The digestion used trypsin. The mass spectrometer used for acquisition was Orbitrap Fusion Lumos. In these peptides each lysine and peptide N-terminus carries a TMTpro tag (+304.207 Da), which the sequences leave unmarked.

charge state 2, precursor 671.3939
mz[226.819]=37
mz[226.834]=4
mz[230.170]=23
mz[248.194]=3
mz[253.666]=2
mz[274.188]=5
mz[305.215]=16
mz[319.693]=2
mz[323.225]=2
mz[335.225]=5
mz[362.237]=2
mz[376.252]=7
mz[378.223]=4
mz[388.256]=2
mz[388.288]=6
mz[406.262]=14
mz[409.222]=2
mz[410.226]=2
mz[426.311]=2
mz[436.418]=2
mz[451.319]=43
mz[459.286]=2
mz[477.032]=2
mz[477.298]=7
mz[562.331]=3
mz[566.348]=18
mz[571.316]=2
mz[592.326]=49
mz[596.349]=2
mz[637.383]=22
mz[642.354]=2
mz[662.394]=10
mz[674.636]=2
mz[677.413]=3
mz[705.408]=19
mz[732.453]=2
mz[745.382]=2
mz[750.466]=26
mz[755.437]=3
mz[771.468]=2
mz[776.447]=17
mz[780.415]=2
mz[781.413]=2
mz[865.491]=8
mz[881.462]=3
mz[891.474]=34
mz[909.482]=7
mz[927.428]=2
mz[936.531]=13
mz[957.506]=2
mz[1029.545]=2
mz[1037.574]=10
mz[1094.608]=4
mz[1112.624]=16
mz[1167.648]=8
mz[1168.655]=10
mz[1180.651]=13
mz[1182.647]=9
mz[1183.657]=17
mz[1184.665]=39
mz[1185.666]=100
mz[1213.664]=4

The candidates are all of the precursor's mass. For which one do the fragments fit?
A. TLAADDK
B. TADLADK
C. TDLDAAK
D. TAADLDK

The answer is B. Matched fragment ions of the b and y series: 6 for A, 12 for B, 4 for C and 8 for D.

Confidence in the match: very strong
Peak annotations: [(305.22, "tag ion"), (406.26, "b1"), (451.32, "y1"), (459.29, "b2-H2O"), (477.30, "b2"), (566.35, "y2"), (592.33, "b3"), (637.38, "y3"), (662.39, "precursor-H2O++"), (677.41, "a4"), (705.41, "b4"), (732.45, "y4-H2O"), (750.47, "y4"), (776.45, "b5"), (865.49, "y5"), (891.47, "b6"), (936.53, "y6")]